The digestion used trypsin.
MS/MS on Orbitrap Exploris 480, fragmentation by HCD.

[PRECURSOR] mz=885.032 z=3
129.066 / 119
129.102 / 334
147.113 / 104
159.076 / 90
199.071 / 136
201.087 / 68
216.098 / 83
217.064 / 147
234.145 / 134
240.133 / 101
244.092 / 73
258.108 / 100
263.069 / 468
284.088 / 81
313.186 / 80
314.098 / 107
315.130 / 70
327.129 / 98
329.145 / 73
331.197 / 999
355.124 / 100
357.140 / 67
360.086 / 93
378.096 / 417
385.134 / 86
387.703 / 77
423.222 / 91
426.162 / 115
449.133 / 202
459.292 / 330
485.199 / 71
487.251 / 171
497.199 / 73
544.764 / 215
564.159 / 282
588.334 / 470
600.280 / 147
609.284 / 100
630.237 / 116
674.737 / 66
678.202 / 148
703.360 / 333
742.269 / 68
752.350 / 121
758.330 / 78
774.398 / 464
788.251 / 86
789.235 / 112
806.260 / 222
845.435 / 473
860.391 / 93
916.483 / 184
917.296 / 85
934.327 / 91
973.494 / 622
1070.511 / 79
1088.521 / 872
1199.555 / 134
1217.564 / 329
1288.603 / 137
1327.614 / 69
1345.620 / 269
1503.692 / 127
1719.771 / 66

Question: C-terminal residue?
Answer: K (lysine).

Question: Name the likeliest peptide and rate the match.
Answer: M(+15.99)DDADNQQTDGTGAEN(+0.98)GAAADEKPSK
Posterior probability: 99%

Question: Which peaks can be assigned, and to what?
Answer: 331.197 = y(3), 1088.521 = y(11), 973.494 = y(10), 845.435 = y(8), 588.334 = y(5), 263.069 = b(2), 774.398 = y(7), 378.096 = b(3), 129.102 = y(1)-H2O, 703.360 = y(6), 459.292 = y(4), 1217.564 = y(12), 564.159 = b(5), 1345.620 = y(14), 806.260 = b(7), 544.764 = y(11)(2+), 449.133 = b(4), 487.251 = y(10)(2+), 678.202 = b(6), 600.280 = y(12)-H2O(2+), 1288.603 = y(13), 199.071 = b(2)-CH4SO, 1199.555 = y(12)-H2O, 234.145 = y(2), 1503.692 = y(16), 752.350 = y(16)(2+), 129.066 = internal-GA, 789.235 = b(7)-NH3, 314.098 = b(3)-CH4SO, 147.113 = y(1), 609.284 = y(12)(2+), 258.108 = internal-GAE, 860.391 = y(18)(2+), 360.086 = b(3)-H2O, 934.327 = b(8), 423.222 = y(8)(2+), 159.076 = internal-GT, 788.251 = b(7)-H2O, 385.134 = b(4)-CH4SO, 917.296 = b(8)-NH3, 216.098 = internal-GTG, 313.186 = y(3)-H2O, 1070.511 = y(11)-H2O, 387.703 = y(7)(2+), 244.092 = internal-N(+0.98)GA, 329.145 = internal-AAAD, 315.130 = internal-N(+0.98)GAA, 1327.614 = y(14)-H2O, 201.087 = internal-AE, 1719.771 = y(18)